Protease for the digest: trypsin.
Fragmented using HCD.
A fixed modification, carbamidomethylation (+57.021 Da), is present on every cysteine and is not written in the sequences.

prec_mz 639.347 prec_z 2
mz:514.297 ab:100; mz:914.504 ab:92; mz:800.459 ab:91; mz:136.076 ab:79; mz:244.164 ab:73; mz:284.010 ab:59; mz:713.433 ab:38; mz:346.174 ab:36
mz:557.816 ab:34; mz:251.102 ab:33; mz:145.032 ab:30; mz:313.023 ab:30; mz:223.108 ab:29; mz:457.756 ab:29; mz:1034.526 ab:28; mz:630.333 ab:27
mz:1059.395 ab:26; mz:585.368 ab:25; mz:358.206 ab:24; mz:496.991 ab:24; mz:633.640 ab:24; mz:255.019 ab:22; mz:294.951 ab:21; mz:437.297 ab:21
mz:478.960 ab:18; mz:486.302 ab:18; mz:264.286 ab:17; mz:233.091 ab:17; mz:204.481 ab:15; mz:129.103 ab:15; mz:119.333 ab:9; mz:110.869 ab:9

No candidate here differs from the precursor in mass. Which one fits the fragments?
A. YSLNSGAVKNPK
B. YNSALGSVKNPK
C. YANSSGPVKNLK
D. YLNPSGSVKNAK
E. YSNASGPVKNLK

Candidate A: YSLNSGAVKNPK.

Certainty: 99%
Fragment assignments: y1-H2O = 129.103, Y immonium = 136.076, a2 = 223.108, b2-H2O = 233.091, y2 = 244.164, b2 = 251.102, b3-H2O = 346.174, y3 = 358.206, y9 2+ = 457.756, y4 = 486.302, y10 2+ = 514.297, y11 2+ = 557.816, y5 = 585.368, p-H2O 2+ = 630.333, y7 = 713.433, y8 = 800.459, y9 = 914.504, b10 = 1034.526